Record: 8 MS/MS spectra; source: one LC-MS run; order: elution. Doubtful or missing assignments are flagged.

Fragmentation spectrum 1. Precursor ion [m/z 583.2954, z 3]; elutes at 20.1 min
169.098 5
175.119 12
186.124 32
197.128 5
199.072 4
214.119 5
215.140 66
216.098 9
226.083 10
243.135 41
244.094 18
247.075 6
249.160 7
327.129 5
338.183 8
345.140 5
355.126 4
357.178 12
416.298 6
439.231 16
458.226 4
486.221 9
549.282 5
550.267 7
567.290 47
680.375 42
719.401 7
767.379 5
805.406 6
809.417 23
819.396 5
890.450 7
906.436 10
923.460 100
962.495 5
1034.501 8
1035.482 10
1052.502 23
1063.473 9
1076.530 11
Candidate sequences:
- NVDTQINNETSDLRK via the M+1 peak (prob. 80%)
- something unlisted (prob. 20%)
Matched peaks:
* 416.298 = y3
* 719.401 = y6
* 962.495 = y8
* 1076.530 = y9
* 767.379 = y13++
* 214.119 = b2
* 186.124 = a2

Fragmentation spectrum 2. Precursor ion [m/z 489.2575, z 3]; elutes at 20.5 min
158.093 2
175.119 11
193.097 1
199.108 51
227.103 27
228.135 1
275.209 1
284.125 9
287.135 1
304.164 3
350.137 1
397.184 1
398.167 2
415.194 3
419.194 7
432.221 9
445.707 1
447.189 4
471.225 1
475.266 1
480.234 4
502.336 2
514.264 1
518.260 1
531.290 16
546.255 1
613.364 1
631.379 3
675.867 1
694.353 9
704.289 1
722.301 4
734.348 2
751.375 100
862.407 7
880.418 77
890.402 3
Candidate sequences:
- N(deam)GYKEEIENLKK (prob. 90%)
Mods: deamidation on N1 | Chemical formula: C64H104N16O23 | Monoisotopic mass: 1464.7460 Da | Bonds covered: 5 of 11
Matched peaks:
* 275.209 = y2
* 502.336 = y4
* 631.379 = y5
* 675.867 = y11++
* 722.301 = b6
* 613.364 = y5-H2O
* 447.189 = b4-NH3
* 704.289 = b6-H2O

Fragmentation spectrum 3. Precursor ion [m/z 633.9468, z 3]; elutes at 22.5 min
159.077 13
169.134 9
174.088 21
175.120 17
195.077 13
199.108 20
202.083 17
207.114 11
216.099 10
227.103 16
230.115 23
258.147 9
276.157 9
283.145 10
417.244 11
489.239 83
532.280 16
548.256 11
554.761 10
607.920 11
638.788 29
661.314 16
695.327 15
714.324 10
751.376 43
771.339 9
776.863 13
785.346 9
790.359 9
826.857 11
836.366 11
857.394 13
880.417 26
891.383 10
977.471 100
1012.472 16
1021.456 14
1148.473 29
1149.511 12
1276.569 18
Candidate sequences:
- TQENN(deam)YHNLMNTYEK (prob. 70%)
- TQEN(deam)NYHNLMNTYEK (prob. 10%)
- something unlisted (prob. 20%)
The doubt is over which residue is modified.
Matched peaks, taking the likeliest candidate:
* 276.157 = y2
* 785.346 = y6
* 1012.472 = y8
* 714.324 = y11++
* 771.339 = y12++
* 230.115 = b2
* 258.147 = y2-H2O
* 880.417 = y7-H2O
* 826.857 = y13-H2O++
* 891.383 = y14-NH3++

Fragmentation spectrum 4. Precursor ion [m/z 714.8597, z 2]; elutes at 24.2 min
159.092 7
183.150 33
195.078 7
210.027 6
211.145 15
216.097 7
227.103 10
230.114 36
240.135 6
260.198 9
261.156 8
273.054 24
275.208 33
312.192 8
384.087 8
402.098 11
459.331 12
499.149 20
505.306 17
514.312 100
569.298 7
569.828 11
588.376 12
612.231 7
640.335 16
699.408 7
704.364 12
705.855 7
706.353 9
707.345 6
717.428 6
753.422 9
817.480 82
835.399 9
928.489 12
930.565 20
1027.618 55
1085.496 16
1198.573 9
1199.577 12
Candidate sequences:
- C(pyrocam)EEPLTQEAIKK (prob. 75%)
- something unlisted (prob. 25%)
Matched peaks:
* 275.208 = y2
* 459.331 = y4
* 588.376 = y5
* 817.480 = y7
* 930.565 = y8
* 1027.618 = y9
* 514.312 = y9++
* 273.054 = b2
* 402.098 = b3
* 499.149 = b4
* 612.231 = b5
* 699.408 = y6-NH3
* 505.306 = y9-H2O++
* 569.828 = y10-H2O++
* 384.087 = b3-H2O
* 705.855 = precursor-H2O++
* 183.150 = PL-CO internal
* 211.145 = PL internal
* 227.103 = EP internal
* 230.114 = TQ internal
* 312.192 = PLT internal
* 569.298 = PLTQE internal
* 640.335 = PLTQEA internal
* 706.353 = precursor-H2O++ iso1

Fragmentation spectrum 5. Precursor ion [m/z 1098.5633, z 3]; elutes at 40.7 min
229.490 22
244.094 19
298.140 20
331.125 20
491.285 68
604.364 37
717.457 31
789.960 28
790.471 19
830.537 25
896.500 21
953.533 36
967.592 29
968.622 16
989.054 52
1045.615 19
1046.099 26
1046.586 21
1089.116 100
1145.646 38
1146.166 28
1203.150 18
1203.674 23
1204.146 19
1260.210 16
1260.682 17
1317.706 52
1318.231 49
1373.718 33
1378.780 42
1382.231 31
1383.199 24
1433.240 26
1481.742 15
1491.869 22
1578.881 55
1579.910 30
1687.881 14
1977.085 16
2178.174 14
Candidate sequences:
- VSENTEDNDISLANNVSLGK(bio)HLLIGSSLK (prob. 90%)
Mods: biotinylation on K20 | Chemical formula: C140H233N39O50S | Monoisotopic mass: 3292.6609 Da | Bonds covered: 17 of 28
Matched peaks:
* 491.285 = y5
* 604.364 = y6
* 717.457 = y7
* 830.537 = y8
* 967.592 = y9
* 1378.780 = y11
* 1491.869 = y12
* 1578.881 = y13
* 789.960 = y13++
* 896.500 = y15++
* 953.533 = y16++
* 1977.085 = y17
* 989.054 = y17++
* 1089.116 = y19++
* 1145.646 = y20++
* 1203.150 = y21++
* 1260.210 = y22++
* 1317.706 = y23++
* 1382.231 = y24++
* 1373.718 = y24-NH3++
* 298.140 = b3-H2O
* 244.094 = EN internal
* 331.125 = SEN internal

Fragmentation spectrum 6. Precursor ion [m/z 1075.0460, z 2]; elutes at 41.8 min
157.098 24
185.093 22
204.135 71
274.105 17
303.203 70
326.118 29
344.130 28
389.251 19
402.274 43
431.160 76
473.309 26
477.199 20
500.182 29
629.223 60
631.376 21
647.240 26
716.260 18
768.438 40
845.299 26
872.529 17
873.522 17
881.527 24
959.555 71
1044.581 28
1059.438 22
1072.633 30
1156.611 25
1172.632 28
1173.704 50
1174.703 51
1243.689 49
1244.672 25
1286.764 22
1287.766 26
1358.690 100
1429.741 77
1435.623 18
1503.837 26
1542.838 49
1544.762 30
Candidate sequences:
- C(pyrocam)SLSSESELTISNTALAVVGK (prob. 70%)
- something unlisted (prob. 30%)
Matched peaks:
* 204.135 = y2
* 303.203 = y3
* 402.274 = y4
* 473.309 = y5
* 872.529 = y9
* 959.555 = y10
* 1072.633 = y11
* 1173.704 = y12
* 1286.764 = y13
* 344.130 = b3
* 431.160 = b4
* 647.240 = b6
* 326.118 = b3-H2O
* 500.182 = b5-H2O
* 629.223 = b6-H2O
* 716.260 = b7-H2O
* 845.299 = b8-H2O
* 1059.438 = b10-H2O
* 157.098 = VG internal
* 1174.703 = y12 iso1
* 1287.766 = y13 iso1

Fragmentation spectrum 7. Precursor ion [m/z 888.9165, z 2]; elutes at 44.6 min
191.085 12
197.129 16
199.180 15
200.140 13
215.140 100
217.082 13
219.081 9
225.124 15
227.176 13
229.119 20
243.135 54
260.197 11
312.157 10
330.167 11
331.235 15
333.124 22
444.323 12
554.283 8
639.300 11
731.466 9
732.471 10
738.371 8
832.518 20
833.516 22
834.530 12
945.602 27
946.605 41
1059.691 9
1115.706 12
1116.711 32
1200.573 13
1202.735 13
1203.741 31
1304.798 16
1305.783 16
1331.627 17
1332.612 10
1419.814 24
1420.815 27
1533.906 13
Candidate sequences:
- SMNIMN(deam)SFLVDTFEK (prob. 85%)
- something unlisted (prob. 15%)
Mods: deamidation on N6 | Chemical formula: C78H121N17O26S2 | Monoisotopic mass: 1775.8110 Da | Bonds covered: 6 of 14
Matched peaks:
* 639.300 = y5
* 738.371 = y6
* 1200.573 = y10
* 1331.627 = y11
* 219.081 = b2
* 333.124 = b3
* 191.085 = a2

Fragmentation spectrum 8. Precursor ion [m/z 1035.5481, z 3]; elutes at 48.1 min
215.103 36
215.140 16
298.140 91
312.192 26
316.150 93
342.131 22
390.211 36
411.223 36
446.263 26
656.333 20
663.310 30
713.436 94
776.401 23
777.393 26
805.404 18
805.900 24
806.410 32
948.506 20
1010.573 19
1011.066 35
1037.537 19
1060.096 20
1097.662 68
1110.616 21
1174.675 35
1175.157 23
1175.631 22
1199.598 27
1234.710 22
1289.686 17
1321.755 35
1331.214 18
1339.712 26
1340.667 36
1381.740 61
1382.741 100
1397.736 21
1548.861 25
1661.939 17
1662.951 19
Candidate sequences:
- TPIFNFNIPEHLEGIPDEVIDPLIGWK via the M+1 peak (prob. 55%)
- something unlisted (prob. 45%)
Matched peaks:
* 390.211 = y3
* 713.436 = y6
* 1381.740 = y12
* 312.192 = b3
* 805.404 = b14++
* 805.900 = b14++ iso1
* 1382.741 = y12 iso1

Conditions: Sample conditions: organism: Plasmodium falciparum; strain: NF54; extract: streptavidin pull-down of biotinylated proteins; method: nanoLC-MS/MS Orbitrap Exploris 480 DDA positive mode. Digestion was done with trypsin. How were the ions fragmented? By HCD.